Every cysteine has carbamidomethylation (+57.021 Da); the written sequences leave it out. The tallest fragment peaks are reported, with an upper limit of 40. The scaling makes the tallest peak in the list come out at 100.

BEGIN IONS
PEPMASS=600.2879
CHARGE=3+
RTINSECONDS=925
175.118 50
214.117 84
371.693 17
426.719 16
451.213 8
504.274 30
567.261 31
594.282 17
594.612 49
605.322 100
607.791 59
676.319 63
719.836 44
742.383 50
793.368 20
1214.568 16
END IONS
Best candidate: VNFSHGSAEQHTETVR 99%
Calculated monoisotopic mass: 1797.8394 Da
Precursor error: +1.4 ppm
Bond coverage: 8 of 15
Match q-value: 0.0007
Peak assignments: 175.118 y(1), 504.274 y(4), 605.322 y(5), 742.383 y(6), 371.693 y(6) 2+, 1214.568 y(11), 607.791 y(11) 2+, 676.319 y(12) 2+, 719.836 y(13) 2+, 793.368 y(14) 2+, 214.117 b(2), 426.719 y(7)-H2O 2+, 567.261 b(5)-H2O, 594.282 p-H2O 3+, 594.612 p-NH3 3+

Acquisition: Digestion: trypsin. The instrument used was Q Exactive.